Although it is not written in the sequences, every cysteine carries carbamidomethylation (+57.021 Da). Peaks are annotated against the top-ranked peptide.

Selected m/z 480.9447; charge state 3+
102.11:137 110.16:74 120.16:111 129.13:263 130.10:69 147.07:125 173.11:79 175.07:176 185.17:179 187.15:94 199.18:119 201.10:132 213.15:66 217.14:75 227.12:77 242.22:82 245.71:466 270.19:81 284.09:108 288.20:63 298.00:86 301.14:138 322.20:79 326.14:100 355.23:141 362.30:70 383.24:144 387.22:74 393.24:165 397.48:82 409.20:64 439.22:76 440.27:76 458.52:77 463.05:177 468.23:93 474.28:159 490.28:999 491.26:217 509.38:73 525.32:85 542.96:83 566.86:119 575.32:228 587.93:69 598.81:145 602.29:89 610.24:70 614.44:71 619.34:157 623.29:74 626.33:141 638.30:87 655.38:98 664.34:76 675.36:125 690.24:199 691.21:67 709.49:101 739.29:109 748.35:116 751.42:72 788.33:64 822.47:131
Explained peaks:
175.07 → y1 +R
322.20 → y2 +F
393.24 → y3 +A
490.28 → y4 +P
245.71 → y4 2+
619.34 → y5 +E
690.24 → y6 +A
664.34 → y12 2+
242.22 → b2 +IK
355.23 → b3 +I
468.23 → b4 +L
525.32 → b5 +G
751.42 → b7 +PE
822.47 → b8 +A
602.29 → y5-NH3
120.16 → F immonium
491.26 → y4 13C
691.21 → y6 13C
Best candidate: IKILGPEAEPAFR [99%]
Modified residues: none
Molecular formula: C67H109N17O18
Theoretical neutral mass: 1439.8136 Da
Intensity explained: 41%

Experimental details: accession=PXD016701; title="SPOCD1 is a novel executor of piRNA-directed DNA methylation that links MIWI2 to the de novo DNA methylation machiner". Taxon: Mus musculus. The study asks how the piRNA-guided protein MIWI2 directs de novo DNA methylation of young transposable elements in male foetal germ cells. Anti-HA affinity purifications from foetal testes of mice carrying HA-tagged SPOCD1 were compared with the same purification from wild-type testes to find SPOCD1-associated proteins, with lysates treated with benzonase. The sample: material: foetal testis; time: embryonic day 16.5; genotype: wild type; treatment: benzonase; extract: anti-HA immunoprecipitation. Digested with trypsin. Peptides were fragmented with HCD and the spectra were recorded on Orbitrap Fusion Lumos. Fragment tolerance: 0.5 m/z.